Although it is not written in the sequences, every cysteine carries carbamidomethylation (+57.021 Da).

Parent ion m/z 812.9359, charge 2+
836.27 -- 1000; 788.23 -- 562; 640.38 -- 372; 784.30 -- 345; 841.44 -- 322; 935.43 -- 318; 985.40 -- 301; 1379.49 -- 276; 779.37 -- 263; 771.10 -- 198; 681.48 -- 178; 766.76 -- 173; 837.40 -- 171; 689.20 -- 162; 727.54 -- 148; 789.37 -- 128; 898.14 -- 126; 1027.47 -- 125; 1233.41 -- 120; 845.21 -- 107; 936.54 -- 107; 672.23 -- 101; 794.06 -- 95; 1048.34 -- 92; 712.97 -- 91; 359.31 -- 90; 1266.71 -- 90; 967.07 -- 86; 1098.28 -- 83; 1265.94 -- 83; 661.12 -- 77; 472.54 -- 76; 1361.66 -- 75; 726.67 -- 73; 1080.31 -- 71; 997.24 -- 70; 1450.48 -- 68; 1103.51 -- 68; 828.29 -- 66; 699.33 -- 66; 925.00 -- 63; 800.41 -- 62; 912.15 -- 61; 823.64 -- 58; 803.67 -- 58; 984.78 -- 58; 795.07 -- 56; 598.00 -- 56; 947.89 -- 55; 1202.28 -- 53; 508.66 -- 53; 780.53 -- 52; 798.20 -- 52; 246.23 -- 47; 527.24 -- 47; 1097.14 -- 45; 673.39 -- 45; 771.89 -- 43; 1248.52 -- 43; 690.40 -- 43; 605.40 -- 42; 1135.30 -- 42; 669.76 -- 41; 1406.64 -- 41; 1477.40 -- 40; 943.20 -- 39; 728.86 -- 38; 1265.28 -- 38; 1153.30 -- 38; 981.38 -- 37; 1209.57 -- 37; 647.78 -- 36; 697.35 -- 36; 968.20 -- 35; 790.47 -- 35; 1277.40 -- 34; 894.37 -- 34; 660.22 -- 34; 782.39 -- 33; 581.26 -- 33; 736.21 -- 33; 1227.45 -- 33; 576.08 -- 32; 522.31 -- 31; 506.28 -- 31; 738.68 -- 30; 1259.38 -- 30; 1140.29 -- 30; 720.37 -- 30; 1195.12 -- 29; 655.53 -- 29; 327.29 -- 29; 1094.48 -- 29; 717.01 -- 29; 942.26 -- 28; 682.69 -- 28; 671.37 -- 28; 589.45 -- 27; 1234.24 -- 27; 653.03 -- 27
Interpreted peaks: 246.23 (y(2)), 327.29 (b(3)), 359.31 (y(3)), 527.24 (b(5)), 581.26 (b(6)-NH3), 640.38 (y(6)), 727.54 (y(7)), 784.30 (y(8) or b(8)), 841.44 (y(9)), 894.37 (y(10)-H2O), 898.14 (b(10)), 985.40 (b(11)), 1027.47 (y(11)), 1098.28 (y(12)), 1209.57 (y(13)-H2O), 1227.45 (y(13)), 1248.52 (b(14)-H2O), 1266.71 (b(14)), 1361.66 (b(15)-H2O), 1379.49 (b(15))
Call: NVIAEADAGGSPALIAR 0.99
Modified residues: none; Measured neutral mass: 1623.857 Da

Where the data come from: Source species: Oryza sativa. The sample: material: undifferentiated cultured cells; extract: tryptic digest; fraction: SCX fraction 2. The digest was prepared with trypsin. Mass spectrometer used: LTQ Orbitrap. Fragment tolerance: 0.5 m/z.